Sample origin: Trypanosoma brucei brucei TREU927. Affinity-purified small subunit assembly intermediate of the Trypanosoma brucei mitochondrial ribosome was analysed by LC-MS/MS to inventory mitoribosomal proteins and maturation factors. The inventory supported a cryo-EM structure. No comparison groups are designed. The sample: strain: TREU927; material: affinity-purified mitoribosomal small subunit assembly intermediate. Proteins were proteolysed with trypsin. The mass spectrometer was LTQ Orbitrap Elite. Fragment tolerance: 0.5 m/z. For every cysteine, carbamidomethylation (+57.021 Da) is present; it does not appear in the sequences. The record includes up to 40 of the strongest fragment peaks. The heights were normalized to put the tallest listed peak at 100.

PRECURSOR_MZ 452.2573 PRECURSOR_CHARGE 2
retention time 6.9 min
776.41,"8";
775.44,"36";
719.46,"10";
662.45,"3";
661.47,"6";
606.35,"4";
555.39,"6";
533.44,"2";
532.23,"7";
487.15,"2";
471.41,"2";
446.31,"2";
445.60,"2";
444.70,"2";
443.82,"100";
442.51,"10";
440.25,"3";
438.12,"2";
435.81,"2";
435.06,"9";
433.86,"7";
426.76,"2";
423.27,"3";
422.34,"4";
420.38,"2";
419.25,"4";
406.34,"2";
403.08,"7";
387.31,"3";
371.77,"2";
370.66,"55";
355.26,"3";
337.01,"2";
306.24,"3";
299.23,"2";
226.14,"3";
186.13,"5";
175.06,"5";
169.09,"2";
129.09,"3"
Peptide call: KNELLMR (99%)
Modifications: none; Chemical formula: C38H70N12O11S; Explained intensity: 23%; Cleavages seen: 6 of 6
Labelled peaks:
mz,ion
175.06,y1
226.14,b2-NH3
306.24,y2
355.26,b3-NH3
419.25,y3
420.38,y3 iso1
532.23,y4
661.47,y5
775.44,y6
776.41,y6 iso1